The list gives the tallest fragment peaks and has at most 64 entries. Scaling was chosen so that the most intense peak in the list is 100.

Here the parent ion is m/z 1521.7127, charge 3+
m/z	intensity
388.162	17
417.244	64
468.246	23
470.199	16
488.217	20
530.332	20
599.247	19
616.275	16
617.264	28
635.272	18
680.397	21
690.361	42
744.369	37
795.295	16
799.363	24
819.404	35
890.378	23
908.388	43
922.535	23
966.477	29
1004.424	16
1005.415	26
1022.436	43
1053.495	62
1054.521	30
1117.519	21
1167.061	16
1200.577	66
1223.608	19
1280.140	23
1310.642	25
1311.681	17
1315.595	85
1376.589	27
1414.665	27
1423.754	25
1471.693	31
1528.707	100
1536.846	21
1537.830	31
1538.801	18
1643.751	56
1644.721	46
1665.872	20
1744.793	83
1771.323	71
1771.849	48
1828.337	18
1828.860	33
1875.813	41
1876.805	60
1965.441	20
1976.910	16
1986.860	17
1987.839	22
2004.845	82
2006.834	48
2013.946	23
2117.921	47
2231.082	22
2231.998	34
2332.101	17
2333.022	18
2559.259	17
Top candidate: EFGATEC[+57.0215]INPQEFN[+0.9840]KPIQEVLIEMTDGGVDFSFEC[+57.0215]IGNVK (long shot); EFGATEC[+57.0215]INPQEFNKPIQEVLIEMTDGGVDFSFEC[+57.0215]IGNVK selected as M+1 (long shot)
Peak annotations for the leading candidate: 417.244 y4 | 530.332 y5 | 690.361 y6 | 819.404 y7 | 966.477 y8 | 1053.495 y9 | 1200.577 y10 | 1315.595 y11 | 1414.665 y12 | 1471.693 y13 | 1528.707 y14 | 1643.751 y15 | 1744.793 y16 | 1875.813 y17 | 2004.845 y18 | 2117.921 y19 | 1771.323 y31++ | 1828.337 y32++ | 635.272 b6 | 795.295 b7 | 908.388 b8 | 1022.436 b9 | 1376.589 b12 | 1976.910 b17 | 1117.519 b19++ | 1167.061 b20++ | 1223.608 b21++ | 2559.259 b22 | 1280.140 b22++ | 1986.860 y18-H2O | 1987.839 y18-NH3 | 488.217 b5-H2O | 617.264 b6-H2O | 890.378 b8-H2O | 1004.424 b9-H2O | 1005.415 b9-NH3 | 468.246 PIQE internal | 680.397 PIQEVL internal | 1876.805 y17 isotope

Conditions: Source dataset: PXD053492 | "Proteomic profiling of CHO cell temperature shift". The sample was obtained from Cricetulus griseus. The digest was prepared with trypsin. Measured on Orbitrap Eclipse (HCD).